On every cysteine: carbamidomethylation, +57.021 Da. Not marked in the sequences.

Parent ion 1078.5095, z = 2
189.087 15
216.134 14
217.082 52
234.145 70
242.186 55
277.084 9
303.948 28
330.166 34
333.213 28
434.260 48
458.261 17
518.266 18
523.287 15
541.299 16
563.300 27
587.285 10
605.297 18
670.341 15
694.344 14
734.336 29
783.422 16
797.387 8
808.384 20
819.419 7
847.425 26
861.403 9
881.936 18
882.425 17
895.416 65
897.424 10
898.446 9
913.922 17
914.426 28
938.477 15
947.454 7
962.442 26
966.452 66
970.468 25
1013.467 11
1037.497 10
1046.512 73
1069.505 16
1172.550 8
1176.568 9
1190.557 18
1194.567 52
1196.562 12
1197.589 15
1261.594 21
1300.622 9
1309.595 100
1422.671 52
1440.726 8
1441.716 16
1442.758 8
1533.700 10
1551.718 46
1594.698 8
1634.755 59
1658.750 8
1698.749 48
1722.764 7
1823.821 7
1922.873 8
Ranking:
1. SELKM[+15.9949]EIDDLASNMETVSK - firm
PTMs: oxidation on M5
Formula: C88H150N22O36S2
Share of listed intensity explained: 86%
Bonds covered: 15 of 18
Protein match: Myosin-4 (Myh4, Q5SX39)
Location: 1226-1244
Species: Mus musculus
Neutral mass: 2155.004 Da
Stretches of unproven order: S1-E2, D9-L10, S18-K19
What each peak is:
- 234.15: y2
- 333.21: y3
- 434.26: y4
- 563.30: y5
- 694.34: y6
- 808.38: y7
- 895.42: y8
- 966.45: y9
- 1194.57: y11
- 1309.60: y12
- 1422.67: y13
- 1551.72: y14
- 1698.75: y15
- 913.92: y16^2
- 970.47: y17^2
- 217.08: b2
- 330.17: b3
- 458.26: b4
- 605.30: b5
- 734.34: b6
- 847.43: b7
- 962.44: b8
- 1190.56: b10
- 1261.59: b11
- 1722.76: b15
- 1823.82: b16
- 1922.87: b17
- 216.13: y2-H2O
- 1176.57: y11-H2O
- 1533.70: y14-H2O
- 1634.76: y15-CH4SO
- 938.48: y17-CH4SO^2
- 541.30: b5-CH4SO
- 587.29: b5-H2O
- 670.34: b6-CH4SO
- 783.42: b7-CH4SO
- 898.45: b8-CH4SO
- 1172.55: b10-H2O
- 1658.75: b15-CH4SO
- 189.09: a2
- 1046.51: precursor-CH4SO^2
- 1069.51: precursor-H2O^2
- 242.19: int LK
- 277.08: int M[+15.9949]E
- 518.27: int ELKM[+15.9949]
- 914.43: y16^2 isotope

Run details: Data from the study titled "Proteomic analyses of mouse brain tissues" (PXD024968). The sample under study is from Mus musculus. Digestion: trypsin. Spectra were recorded on Q Exactive HF using HCD fragmentation.